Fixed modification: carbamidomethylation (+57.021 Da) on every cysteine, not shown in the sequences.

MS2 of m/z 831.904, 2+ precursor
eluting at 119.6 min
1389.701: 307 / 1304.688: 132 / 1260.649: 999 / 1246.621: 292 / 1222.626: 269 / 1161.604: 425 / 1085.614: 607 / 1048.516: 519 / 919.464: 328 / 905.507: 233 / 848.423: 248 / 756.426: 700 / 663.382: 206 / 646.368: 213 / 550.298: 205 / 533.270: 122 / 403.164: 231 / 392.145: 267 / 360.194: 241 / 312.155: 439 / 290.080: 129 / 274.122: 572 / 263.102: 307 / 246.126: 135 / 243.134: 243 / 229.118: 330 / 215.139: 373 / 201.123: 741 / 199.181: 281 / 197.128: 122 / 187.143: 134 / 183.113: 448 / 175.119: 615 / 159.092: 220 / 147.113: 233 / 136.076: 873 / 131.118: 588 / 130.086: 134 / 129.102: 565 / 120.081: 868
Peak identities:
1260.649  y10+
120.081  imm F
274.122  b2+
129.102  y1-H2O+
147.113  y1+
905.507  y7+
403.164  b3+
663.382  y5+
550.298  y4+
246.126  a2+
130.086  y1-NH3+
533.270  y4-NH3+
Suggested sequence: LCEPEEELLQQFK [0.99]
Chemical formula: C73H115N17O25S | Matched intensity: 30% | Bond coverage: 6 of 12 | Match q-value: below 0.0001 | Taxon: Mus musculus | Neutral mass: 1661.793 Da | Order taken from the database: L1-C2, P4-E6, E7-L8, Q10-F12

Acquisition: The sample derives from Mus musculus. Recorded for this sample: material: whole brain; genotype: wild type (Grb2 fl/fl control). Protease used: trypsin. Instrument: Q Exactive Plus; fragmentation: HCD.